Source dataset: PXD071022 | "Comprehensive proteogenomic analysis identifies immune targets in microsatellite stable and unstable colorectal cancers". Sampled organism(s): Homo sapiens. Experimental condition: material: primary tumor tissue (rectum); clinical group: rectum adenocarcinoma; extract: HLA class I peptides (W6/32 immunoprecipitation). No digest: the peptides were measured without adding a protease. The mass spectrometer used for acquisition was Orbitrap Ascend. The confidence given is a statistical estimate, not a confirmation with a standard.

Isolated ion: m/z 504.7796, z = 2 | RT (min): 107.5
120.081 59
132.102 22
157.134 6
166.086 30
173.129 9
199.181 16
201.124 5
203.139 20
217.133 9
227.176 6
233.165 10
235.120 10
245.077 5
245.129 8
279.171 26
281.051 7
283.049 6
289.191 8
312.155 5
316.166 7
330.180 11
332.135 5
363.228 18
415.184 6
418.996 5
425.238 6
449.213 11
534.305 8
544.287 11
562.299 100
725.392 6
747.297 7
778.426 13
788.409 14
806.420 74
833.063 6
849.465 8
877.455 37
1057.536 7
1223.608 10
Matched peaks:
132.102  y1 +L
203.139  y2 +A
235.120  b2 +HP
449.213  b4 +DV
562.299  b5 +L
330.180  b6^2 +P
806.420  b7 +F
877.455  b8 +A
332.135  b3-H2O
544.287  b5-H2O
788.409  b7-H2O
534.305  a5
778.426  a7
849.465  a8
217.133  internal PF-CO
245.129  internal PF
312.155  internal PDV
316.166  internal PFA
425.238  internal PDVL
120.081  immonium F
Possible peptides: {"HPDVLPFAL": 0.99}
PTMs: none; Theoretical neutral mass: 1007.5440 Da; Backbone bonds with an ion: 6 of 8; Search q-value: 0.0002; Protein match: Midasin (MDN1, Q9NU22); Location: 105-113; Taxon: Homo sapiens; Residues whose order the peaks leave open: H1-P2, D3-V4